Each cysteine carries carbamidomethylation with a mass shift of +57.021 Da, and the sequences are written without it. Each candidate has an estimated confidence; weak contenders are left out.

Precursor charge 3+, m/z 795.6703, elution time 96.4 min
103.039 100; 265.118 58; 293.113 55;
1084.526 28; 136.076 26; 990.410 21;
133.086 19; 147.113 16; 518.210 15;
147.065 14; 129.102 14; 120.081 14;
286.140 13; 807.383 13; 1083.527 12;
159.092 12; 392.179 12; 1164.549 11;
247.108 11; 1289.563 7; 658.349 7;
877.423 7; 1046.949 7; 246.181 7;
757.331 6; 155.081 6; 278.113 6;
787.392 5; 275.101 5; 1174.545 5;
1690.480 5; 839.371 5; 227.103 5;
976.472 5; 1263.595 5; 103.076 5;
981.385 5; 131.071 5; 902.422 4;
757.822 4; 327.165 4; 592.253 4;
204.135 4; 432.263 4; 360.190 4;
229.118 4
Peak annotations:
* 147.113 = y1
* 246.181 = y2
* 432.263 = y3
* 658.349 = y5
* 787.392 = y6
* 902.422 = y7
* 1174.545 = y10
* 1289.563 = y11
* 757.331 = y13^2+
* 990.410 = y17^2+
* 1046.949 = y18^2+
* 293.113 = b2
* 129.102 = y1-H2O
* 275.101 = b2-H2O
* 265.118 = a2
* 227.103 = EP internal
* 286.140 = IGD internal
* 136.076 = immonium Y
* 159.092 = immonium W
Likeliest peptide: EYIGDMYSHDGNTDEPEWVK
Match confidence: near certain, 99%
Modified residues: none | Calculated monoisotopic mass: 2383.9903 Da | Precursor mass error: -0.5 ppm | Explained intensity: 46% | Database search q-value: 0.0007 | Source protein: Calumenin (CALU, O43852) | Order not fixed by the main ion series: E1-Y2, G4-Y7, S8-H9, G11-T13, P16-E17

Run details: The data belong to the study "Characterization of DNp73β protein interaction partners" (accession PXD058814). The material is from Homo sapiens. Conditions of this sample: strain: Saos-2; material: cells; genotype: adenoviral overexpression of DNp73beta; extract: co-immunoprecipitate. For digestion, trypsin was used. Fragmentation: HCD; instrument: Q Exactive HF.